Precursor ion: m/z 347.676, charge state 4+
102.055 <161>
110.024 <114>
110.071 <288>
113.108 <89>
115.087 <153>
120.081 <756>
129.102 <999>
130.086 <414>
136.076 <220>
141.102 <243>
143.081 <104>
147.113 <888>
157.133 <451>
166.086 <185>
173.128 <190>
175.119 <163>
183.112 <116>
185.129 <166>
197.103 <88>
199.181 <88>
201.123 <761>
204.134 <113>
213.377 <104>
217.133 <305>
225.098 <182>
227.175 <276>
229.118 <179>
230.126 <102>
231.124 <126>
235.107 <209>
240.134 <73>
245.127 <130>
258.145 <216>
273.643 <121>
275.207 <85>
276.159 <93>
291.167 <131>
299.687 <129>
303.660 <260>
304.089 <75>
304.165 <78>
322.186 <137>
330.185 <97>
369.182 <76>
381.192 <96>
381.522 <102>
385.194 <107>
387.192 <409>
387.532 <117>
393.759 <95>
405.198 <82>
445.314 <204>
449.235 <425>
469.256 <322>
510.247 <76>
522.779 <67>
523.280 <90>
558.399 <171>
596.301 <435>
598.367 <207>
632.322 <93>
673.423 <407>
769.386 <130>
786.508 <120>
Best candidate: DLDFKHNLEEK
Estimated confidence: near certain
Modified residues: none
Molecular formula: C61H94N16O21
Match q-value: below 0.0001
Stretches of unproven order: D1-L2, N7-L8
Marked peaks: immonium E 102.055 | immonium H 110.071 | immonium F 120.081 | y1-H2O 129.102 | y1-NH3 130.086 | y1 147.113 | a2 201.123 | b2 229.118 | y2-H2O 258.145 | y2 276.159 | y6++ 385.194 | y9+++ 387.192 | y3 405.198 | y7++ 449.235 | y8++ 522.779 | y5 632.322 | y6 769.386

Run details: The sample was sourced from Maribacter sp. MAR_2009_72. Conditions of this sample: strain: MAR_2009_72 (DSM 29384); material: cells; medium: HaHa_100V with 0.3 g/L casamino acids; treatment: galactose; dose: 2 g/L; time: harvest at OD600 0.25. Proteolytic enzyme: trypsin. MS instrument: Q Exactive HF | fragmentation: HCD.